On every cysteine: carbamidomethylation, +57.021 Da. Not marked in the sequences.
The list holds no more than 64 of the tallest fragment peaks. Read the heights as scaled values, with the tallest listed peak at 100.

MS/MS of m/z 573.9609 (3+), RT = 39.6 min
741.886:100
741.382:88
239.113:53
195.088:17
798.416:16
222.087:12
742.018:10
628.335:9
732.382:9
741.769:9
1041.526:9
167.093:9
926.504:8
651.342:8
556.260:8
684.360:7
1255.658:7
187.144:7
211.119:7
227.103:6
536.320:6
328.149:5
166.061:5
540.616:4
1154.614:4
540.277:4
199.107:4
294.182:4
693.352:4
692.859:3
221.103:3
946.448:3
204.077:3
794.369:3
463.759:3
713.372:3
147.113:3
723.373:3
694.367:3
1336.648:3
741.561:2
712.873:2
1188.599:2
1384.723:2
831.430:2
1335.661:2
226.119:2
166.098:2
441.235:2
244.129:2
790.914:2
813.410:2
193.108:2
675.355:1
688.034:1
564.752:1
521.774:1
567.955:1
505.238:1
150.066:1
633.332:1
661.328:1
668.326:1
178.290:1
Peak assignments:
  147.113 y1
  199.107 internal PE-CO
  211.119 a2
  221.103 b2-H2O
  227.103 internal PE
  239.113 b2
  244.129 internal DK
  294.182 y2
  328.149 internal PET
  441.235 internal PETL
  463.759 y6^2
  505.238 internal FDK[GG]
  536.320 y3
  540.277 y12^3
  540.616 y12^3 13C
  556.260 internal PETLD
  567.955 p-H2O^3
  628.335 y9^2
  633.332 y4-H2O
  651.342 y4
  661.328 b6-H2O
  692.859 y10^2
  732.382 y11-H2O^2
  741.382 y11^2
  741.886 y11^2 13C
  794.369 b7
  798.416 y5
  926.504 y6
  1041.526 y7
  1154.614 y8
  1255.658 y9
  1384.723 y10
Shortlist:
1) THPETLDKFDK[GG]FK, probability 98%
Modifications: a diglycine remnant of ubiquitin on K11; Formula: C78H118N20O24; Calculated mass: 1718.8628 Da; Explained intensity: 76%; Backbone bonds with an ion: 12 of 12; Protein match: Myoglobin (Mb, P04247); Protein positions: 36-48; Residues the ladder does not order: none

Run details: The biological source of the sample is Mus musculus. Tibialis anterior muscles pooled per group (3-6 mice), proteins extracted and trypsin digested, diGly (K-ε-GG) peptides enriched with the PTMScan Ubiquitin Remnant Motif kit, LC-MS/MS on Orbitrap Fusion Lumos. Experimental condition: material: tibialis anterior muscle (pooled); extract: diGly (K-ε-GG) ubiquitin remnant peptide enrichment. The protease used was trypsin. The instrument was Orbitrap Fusion Lumos, and the fragmentation method was HCD.